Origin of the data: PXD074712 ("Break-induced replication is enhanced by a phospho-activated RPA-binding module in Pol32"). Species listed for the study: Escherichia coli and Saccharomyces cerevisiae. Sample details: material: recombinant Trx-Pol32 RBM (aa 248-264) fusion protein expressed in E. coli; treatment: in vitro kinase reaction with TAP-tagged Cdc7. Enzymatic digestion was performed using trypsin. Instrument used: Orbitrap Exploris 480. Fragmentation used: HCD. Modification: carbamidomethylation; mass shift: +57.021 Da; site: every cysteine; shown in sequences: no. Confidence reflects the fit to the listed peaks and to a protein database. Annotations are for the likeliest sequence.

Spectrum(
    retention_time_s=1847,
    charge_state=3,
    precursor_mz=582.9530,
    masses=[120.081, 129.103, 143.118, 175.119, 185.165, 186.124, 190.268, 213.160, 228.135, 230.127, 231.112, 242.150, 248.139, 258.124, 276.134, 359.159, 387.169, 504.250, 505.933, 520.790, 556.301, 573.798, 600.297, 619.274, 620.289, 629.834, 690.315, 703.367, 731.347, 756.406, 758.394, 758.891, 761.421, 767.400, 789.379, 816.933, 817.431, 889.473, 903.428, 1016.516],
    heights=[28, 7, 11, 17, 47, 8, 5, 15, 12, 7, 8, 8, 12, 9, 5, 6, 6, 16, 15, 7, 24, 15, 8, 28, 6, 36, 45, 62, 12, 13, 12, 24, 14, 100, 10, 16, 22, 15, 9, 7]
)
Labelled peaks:
mz,ion
175.119,y1
504.250,y5
619.274,y6
690.315,y7
789.379,y8
903.428,y9
1016.516,y10
242.150,b2
600.297,b5
731.347,b6
Proposed peptide: IQEQTMLNVADNSGAR
Reliability: high, 99%
Alternative assignments: none
Mods: none | Formula: C70H119N23O27S | Share of listed intensity explained: 22% | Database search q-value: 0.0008 | Stretches of unproven order: I1-Q2, E3-T5, N12-A15